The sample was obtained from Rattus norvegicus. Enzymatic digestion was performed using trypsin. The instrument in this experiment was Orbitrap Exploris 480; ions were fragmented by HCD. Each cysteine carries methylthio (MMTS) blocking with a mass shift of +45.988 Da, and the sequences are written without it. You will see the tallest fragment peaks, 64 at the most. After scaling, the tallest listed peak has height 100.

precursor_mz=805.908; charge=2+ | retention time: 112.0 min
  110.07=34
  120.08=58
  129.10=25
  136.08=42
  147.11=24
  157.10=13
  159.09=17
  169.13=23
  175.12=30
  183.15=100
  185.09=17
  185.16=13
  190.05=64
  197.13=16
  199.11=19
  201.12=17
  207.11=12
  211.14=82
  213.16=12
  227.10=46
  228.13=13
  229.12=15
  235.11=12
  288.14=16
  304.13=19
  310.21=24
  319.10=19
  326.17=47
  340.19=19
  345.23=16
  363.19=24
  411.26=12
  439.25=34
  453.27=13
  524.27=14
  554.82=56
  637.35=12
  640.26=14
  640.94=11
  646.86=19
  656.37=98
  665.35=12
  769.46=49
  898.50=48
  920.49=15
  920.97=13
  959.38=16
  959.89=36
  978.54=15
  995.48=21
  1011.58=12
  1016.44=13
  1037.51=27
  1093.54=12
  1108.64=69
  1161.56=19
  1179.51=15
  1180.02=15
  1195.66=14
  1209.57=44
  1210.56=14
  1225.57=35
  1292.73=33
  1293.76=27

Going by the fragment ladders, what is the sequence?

Precursor neutral mass is 1609.801 Da (m/z 805.908, charge state 2+).

In the y series, reading runs from the C-terminus and begins at water plus a proton (19.018):
y1 175.12: +156.10 = R
y3 345.23: +170.11 = a gap that may be A + V, or G + L/I (this step gives no order)
y ion 656.37: +311.14 = an unresolved gap
y ion 769.46: +113.09 = L/I
y ion 898.50: +129.04 = E
y ion 1011.58: +113.08 = L/I
y ion 1108.64: +97.06 = P
y ion 1195.66: +87.02 = S
y ion 1292.73: +97.07 = P
MH+ minus the last y ion: 318.08 = an unresolved gap

In the b series, reading runs from the N-terminus and begins at a proton (1.007):
b1 190.05: +189.04 = M(+15.99) with the terminal +42.01
b2 319.10: +129.05 = E

Putting the steps together: [+42.0106]-M[+15.9949]EPSPLEL<gap 311.14><gap 170.11>R. This is not a full sequence. Mass does not tell L from I, so L stands for either.

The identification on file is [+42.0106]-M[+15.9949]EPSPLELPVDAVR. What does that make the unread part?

311.14 = PVD (calculated 311.148)
170.11 = AV (calculated 170.106)
The whole peptide comes to 1609.802 Da, against 1609.801 measured.

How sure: confident
Ion assignments: y1 175.12, b1 190.05, internal-LPV 310.21, b2 319.10, internal-PLE 340.19, y3 345.23, internal-ELPV 439.25, internal-PLEL 453.27, internal-PSPLE 524.27, y10++ 554.82, internal-PSPLEL 637.35, y12++ 646.86, y6 656.37, y7 769.46, y8 898.50, y9 1011.58, y10 1108.64, y11 1195.66, y12 1292.73